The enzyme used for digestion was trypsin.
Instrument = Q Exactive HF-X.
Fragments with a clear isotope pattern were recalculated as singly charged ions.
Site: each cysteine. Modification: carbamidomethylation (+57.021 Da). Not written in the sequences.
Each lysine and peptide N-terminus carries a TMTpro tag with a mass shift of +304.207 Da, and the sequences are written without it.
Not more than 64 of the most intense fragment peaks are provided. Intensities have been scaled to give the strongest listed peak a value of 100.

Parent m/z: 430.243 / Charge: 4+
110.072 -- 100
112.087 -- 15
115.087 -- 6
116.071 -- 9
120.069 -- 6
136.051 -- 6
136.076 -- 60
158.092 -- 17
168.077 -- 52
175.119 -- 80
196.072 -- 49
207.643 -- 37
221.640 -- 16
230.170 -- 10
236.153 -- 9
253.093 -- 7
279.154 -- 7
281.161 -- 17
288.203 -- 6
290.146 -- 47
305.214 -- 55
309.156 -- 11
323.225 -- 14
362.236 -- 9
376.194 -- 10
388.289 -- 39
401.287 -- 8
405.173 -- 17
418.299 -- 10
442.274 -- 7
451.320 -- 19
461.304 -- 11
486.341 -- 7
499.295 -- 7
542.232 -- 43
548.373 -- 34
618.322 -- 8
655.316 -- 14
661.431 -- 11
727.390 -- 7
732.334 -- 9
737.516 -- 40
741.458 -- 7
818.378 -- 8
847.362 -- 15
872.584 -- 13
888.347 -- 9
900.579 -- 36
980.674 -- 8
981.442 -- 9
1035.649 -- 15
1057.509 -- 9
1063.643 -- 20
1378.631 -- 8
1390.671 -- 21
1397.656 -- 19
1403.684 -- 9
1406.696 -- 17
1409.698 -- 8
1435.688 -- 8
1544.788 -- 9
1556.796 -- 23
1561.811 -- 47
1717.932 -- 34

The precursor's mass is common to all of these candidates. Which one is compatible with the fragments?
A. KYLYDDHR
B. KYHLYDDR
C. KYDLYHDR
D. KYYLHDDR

Candidate D. Matched fragment ions of the b and y series: 6 for A, 7 for B, 6 for C and 10 for D.

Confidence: confident, 99%
Labelled peaks: 110.07 = imm(H); 175.12 = y1+; 136.08 = imm(Y); 305.21 = cleaved tag; 290.15 = y2+; 542.23 = y4+; 737.52 = b1+; 900.58 = b2+; 1063.64 = b3+; 405.17 = y3+; 158.09 = y1-NH3+; 112.09 = imm(R-NH3); 1035.65 = a3+; 655.32 = y5+; 872.58 = a2+; 981.44 = y7+; 818.38 = y6+; 253.09 = int HD